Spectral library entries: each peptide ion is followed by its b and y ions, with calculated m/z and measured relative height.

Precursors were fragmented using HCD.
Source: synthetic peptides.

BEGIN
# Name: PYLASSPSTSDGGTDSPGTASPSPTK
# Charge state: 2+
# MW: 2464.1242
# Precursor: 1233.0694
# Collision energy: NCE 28
n	Ion m/z	Relative intensity [%]	Annotation
1	261.1234	77.3	b2
2	345.2133	40.2	y3
3	374.2074	100.0	b3
4	432.2453	6.2	y4
5	445.2445	75.1	b4
6	529.2980	80.3	y5
7	532.2766	45.2	b5
8	616.3301	62.5	y6
9	619.3086	55.7	b6
10	687.3672	22.7	y7
11	923.9187	45.4	y20^2+
12	942.4891	77.2	y10
13	967.4347	16.7	y21^2+
14	1010.9507	8.3	y22^2+
15	1029.5211	75.4	y11
16	1046.4692	18.7	y23^2+
17	1103.0114	12.9	y24^2+
18	1106.5000	36.5	b11
19	1144.5481	14.7	y12
20	1302.6172	12.7	y14
21	1359.6387	64.5	y15
22	1474.6656	24.5	y16
23	1523.6497	14.7	b16
24	1561.6976	30.4	y17
25	1662.7454	12.4	y18
26	1749.7773	8.4	y19
27	1846.8301	79.5	y20
END

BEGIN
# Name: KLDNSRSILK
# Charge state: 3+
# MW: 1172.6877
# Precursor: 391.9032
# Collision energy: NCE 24
n	Ion m/z	Relative intensity [%]	Annotation
1	147.1128	19.1	y1
2	242.1863	1.7	b2
3	260.1969	3.9	y2
4	352.2267	1.0	y6^2+
5	357.2133	2.0	b3
6	357.6983	0.5	b6^2+
7	401.2143	2.0	b7^2+
8	409.2481	10.1	y7^2+
9	457.7563	16.1	b8^2+
10	460.3130	2.2	y4
11	466.7616	30.7	y8^2+
12	514.2984	33.3	b9^2+
13	523.3036	100.0	y9^2+
14	558.2882	0.6	b5
15	703.4461	0.7	y6
16	817.4890	0.8	y7
17	914.5054	2.6	b8
END

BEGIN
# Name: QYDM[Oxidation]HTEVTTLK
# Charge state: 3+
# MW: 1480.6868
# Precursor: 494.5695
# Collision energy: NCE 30
n	Ion m/z	Relative intensity [%]	Annotation
1	147.1128	89.6	y1
2	231.6497	3.0	y4^2+
3	260.1969	33.4	y2
4	281.1840	3.0	y5^2+
5	292.1292	2.2	b2
6	361.2445	25.7	y3
7	396.2291	4.0	y7^2+
8	462.2922	72.7	y4
9	464.7585	55.0	y8^2+
10	538.2762	53.0	y9^2+
11	561.3607	57.9	y5
12	595.7897	100.0	y10^2+
13	677.3214	22.3	y11^2+
14	690.4033	42.9	y6
15	791.4509	55.3	y7
16	928.5098	21.6	y8
END

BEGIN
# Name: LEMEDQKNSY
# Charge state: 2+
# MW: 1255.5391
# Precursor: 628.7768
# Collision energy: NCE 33
n	Ion m/z	Relative intensity [%]	Annotation
1	182.0812	21.5	y1
2	243.1339	100.0	b2
3	269.1132	14.8	y2
4	374.1744	5.7	b3
5	383.1561	2.8	y3
6	442.1932	1.1	y7^2+
7	503.2170	3.0	b4
8	507.7135	1.8	y8^2+
9	511.2511	26.0	y4
10	538.2399	1.0	b9^2+
11	618.2440	2.6	b5
12	639.3097	13.4	y5
13	746.3026	16.5	b6
14	754.3366	18.1	y6
15	874.3975	1.9	b7
16	883.3792	17.6	y7
17	988.4404	4.5	b8
18	1014.4197	26.0	y8
19	1075.4724	2.6	b9
20	1143.4623	8.0	y9
END

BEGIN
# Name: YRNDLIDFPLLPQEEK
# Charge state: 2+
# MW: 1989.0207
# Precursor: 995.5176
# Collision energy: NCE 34
n	Ion m/z	Relative intensity [%]	Annotation
1	147.1128	7.8	y1
2	276.1554	7.3	y2
3	320.1717	2.5	b2
4	405.1980	12.8	y3
5	434.2146	1.2	b3
6	519.2562	3.3	b8^2+
7	533.2566	4.7	y4
8	549.2416	18.0	b4
9	567.7825	4.8	b9^2+
10	624.3246	1.3	b10^2+
11	630.3093	100.0	y5
12	662.3256	7.3	b5
13	743.3934	11.4	y6
14	775.4097	7.4	b6
15	793.4223	1.4	b13^2+
16	856.4775	0.8	y7
17	890.4366	75.6	b7
18	953.5302	9.7	y8
19	1037.5051	22.2	b8
20	1100.5986	6.6	y9
21	1134.5579	1.7	b9
22	1215.6256	1.7	y10
23	1247.6418	23.6	b10
24	1360.7260	40.0	b11
25	1441.7937	1.2	y12
26	1585.8373	1.7	b13
27	1714.8799	1.8	b14
28	1843.9225	0.9	b15
END

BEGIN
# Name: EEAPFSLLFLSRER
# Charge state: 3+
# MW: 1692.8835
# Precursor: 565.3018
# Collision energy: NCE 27
n	Ion m/z	Relative intensity [%]	Annotation
1	175.1190	1.4	y1
2	259.0925	6.8	b2
3	274.1510	0.1	y4^2+
4	304.1616	0.3	y2
5	330.1296	1.4	b3
6	330.6930	0.6	y5^2+
7	404.2272	2.2	y6^2+
8	460.7693	5.7	y7^2+
9	517.3113	5.6	y8^2+
10	547.2947	0.4	y4
11	560.8273	30.0	y9^2+
12	634.3615	27.3	y10^2+
13	660.3787	0.3	y5
14	682.8879	100.0	y11^2+
15	718.4064	38.5	y12^2+
16	782.9277	3.1	y13^2+
17	807.4471	0.3	y6
END